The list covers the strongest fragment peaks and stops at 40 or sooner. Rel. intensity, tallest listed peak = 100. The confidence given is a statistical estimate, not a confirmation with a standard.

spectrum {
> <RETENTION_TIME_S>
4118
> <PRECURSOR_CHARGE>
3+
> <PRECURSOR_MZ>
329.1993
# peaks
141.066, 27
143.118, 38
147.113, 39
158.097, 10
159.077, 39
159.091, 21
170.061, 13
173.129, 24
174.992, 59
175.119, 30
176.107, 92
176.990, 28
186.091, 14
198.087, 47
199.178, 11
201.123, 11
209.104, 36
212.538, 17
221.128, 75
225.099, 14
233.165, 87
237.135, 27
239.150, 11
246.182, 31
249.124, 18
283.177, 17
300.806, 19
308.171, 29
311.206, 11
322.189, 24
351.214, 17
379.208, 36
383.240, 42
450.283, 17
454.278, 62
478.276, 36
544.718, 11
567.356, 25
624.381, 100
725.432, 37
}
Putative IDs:
1. LFTGLAHVK | 99%
Modified residues: none
Calculated monoisotopic mass: 984.5757 Da
Explained intensity: 39%
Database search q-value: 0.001
Observed mass: 984.576 Da
Residues whose order the peaks leave open: L1-F2
Fragment matches: 147.113 = y1, 233.165 = a2, 246.182 = y2, 308.171 = int. AHV, 322.189 = int. LAH, 379.208 = int. GLAH, 383.240 = y3, 454.278 = y4, 567.356 = y5, 624.381 = y6, 725.432 = y7

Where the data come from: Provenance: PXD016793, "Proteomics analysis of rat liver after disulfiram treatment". Biological source: Rattus norvegicus. Experimental condition: strain: Sprague-Dawley; material: liver; treatment: none (standard diet alone); dose: 0 mg/kg body weight; medium: standard diet; time: 12 weeks. The sample was digested using trypsin. Precursors were fragmented using HCD; instrument: Q Exactive.